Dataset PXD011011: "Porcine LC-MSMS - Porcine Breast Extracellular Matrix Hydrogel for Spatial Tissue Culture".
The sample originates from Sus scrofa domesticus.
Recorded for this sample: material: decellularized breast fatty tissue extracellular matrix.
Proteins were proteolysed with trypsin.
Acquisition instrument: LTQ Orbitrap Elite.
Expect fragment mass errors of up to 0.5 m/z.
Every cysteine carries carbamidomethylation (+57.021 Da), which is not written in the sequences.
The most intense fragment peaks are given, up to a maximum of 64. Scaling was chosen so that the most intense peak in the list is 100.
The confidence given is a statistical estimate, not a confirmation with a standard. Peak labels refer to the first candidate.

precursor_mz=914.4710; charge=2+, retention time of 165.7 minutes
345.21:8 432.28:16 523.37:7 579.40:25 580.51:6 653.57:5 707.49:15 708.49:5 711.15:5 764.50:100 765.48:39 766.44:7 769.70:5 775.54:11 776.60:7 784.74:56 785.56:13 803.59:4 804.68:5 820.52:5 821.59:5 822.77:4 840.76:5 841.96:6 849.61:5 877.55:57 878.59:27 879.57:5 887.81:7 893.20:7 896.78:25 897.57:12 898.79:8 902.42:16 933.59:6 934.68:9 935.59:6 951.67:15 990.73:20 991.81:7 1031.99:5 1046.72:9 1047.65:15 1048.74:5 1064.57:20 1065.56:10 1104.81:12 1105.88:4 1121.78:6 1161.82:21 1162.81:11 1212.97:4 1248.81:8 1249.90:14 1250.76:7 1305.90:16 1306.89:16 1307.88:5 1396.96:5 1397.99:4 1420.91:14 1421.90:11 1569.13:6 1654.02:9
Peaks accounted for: 345.21 y3 +AVR, 432.28 y4 +S, 579.40 y5 +F, 707.49 y6 +Q, 764.50 y7 +G, 877.55 y8 +L, 990.73 y9 +L, 1104.81 y10 +N, 1161.82 y11 +G, 1248.81 y12 +S, 1305.90 y13 +G, 653.57 y13^2+, 1420.91 y14 +D, 711.15 y14^2+, 784.74 y15^2+ +F, 523.37 b4, 951.67 b9, 1064.57 b10 +L, 1121.78 b11 +G, 1249.90 b12 +Q, 1396.96 b13 +F, 1654.02 b16 +SAV, 775.54 y15-18^2+, 820.52 b8-18, 821.59 b8-17, 933.59 b9-18, 934.68 b9-17, 1046.72 b10-18, 1047.65 b10-17, 708.49 y6 isotope, 765.48 y7 isotope, 878.59 y8 isotope, 935.59 b9-17 isotope, 991.81 y9 isotope, 1048.74 b10-17 isotope, 1065.56 b10 isotope, 1105.88 y10 isotope, 1162.81 y11 isotope, 1250.76 b12 isotope, 1306.89 y13 isotope, 1397.99 b13 isotope, 1421.90 y14 isotope
First choice: FLFDGSGNLLGQFSAVR
Posterior probability: 99%
Modified residues: none
Precursor error: -2.2 ppm
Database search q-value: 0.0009
Specificity: one end was not made by the enzyme
Stretches of unproven order: F1-L2, A15-V16